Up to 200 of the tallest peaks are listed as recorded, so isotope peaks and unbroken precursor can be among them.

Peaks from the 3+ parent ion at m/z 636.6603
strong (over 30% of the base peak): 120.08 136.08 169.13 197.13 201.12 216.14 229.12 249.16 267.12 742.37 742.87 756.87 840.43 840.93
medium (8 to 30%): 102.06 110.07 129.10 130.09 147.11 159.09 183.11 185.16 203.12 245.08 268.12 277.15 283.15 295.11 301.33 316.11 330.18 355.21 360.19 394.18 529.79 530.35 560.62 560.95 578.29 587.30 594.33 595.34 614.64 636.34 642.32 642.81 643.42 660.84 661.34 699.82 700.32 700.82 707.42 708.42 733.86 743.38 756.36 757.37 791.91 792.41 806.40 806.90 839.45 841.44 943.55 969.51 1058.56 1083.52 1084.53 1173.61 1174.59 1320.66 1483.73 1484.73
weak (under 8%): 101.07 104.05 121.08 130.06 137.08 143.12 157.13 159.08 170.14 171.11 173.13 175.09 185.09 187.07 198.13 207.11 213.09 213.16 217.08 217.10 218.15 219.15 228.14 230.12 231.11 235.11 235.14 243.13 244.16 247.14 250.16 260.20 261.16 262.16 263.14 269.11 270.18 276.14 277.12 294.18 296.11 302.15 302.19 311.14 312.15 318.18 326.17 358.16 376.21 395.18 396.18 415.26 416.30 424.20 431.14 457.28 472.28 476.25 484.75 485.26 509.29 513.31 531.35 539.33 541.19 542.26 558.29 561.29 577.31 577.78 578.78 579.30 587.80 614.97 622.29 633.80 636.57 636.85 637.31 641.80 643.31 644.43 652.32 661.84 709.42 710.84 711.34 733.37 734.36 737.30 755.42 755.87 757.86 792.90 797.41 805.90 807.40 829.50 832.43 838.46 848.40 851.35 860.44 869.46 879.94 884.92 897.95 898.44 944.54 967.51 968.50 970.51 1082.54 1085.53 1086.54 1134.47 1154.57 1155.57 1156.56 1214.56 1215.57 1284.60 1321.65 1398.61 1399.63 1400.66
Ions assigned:
120.08  immonium F
121.08  immonium F isotope
129.10  y1-H2O
130.09  y1-NH3
136.08  immonium Y
137.08  immonium Y isotope
147.11  y1
159.09  immonium W
201.12  a2
229.12  b2
230.12  b2 isotope
260.20  y2
326.17  b3
360.19  int PVY
415.26  y6++
416.30  y3
472.28  y7++
513.31  y4-NH3
529.79  y8++
530.35  y4
531.35  y4 isotope
541.19  int YFDD
560.62  y13+++
560.95  y13+++ isotope
561.29  y13+++ 2nd isotope
578.29  y9-H2O++
587.30  y9++
587.80  y9++ isotope
643.42  y5
644.43  y5 isotope
652.32  y10-NH3++
660.84  y10++
661.34  y10++ isotope
661.84  y10++ 2nd isotope
733.37  y11-H2O++
733.86  y11-NH3++
734.36  y11-NH3++ isotope
742.37  y11++
742.87  y11++ isotope
743.38  y11++ 2nd isotope
791.91  y12++
792.41  y12++ isotope
829.50  y6
840.43  y13++
840.93  y13++ isotope
897.95  y14++
898.44  y14++ isotope
943.55  y7
944.54  y7 isotope
1058.56  y8
1173.61  y9
1320.66  y10
1321.65  y10 isotope
1483.73  y11
1484.73  y11 isotope
Interpretation: IDPVYFDDNWLNRIK (confidence 99%)
PTMs: none; Formula: C89H130N22O25; Mass error: +0.7 ppm; Intensity explained: 41%; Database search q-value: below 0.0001; From protein: Protein Hook homolog 3 (Hook3, Q8BUK6); Species: Mus musculus; Precursor neutral mass: 1906.959 Da; Order taken from the database: none
Likely also present: M(ox)FVLDEADEMLSRGFK [z=3] - y2 294.18, b2 295.11, b3 394.18, y5 594.33, b5 622.29, y6 707.42, y7 838.46

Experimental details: The biological source of the sample is Mus musculus. Conditions of this sample: strain: C57BL/10J; extract: SDS lysate, MED FASP LysC and trypsin digest. Enzyme: trypsin. Acquisition details: instrument Q Exactive HF, fragmentation HCD.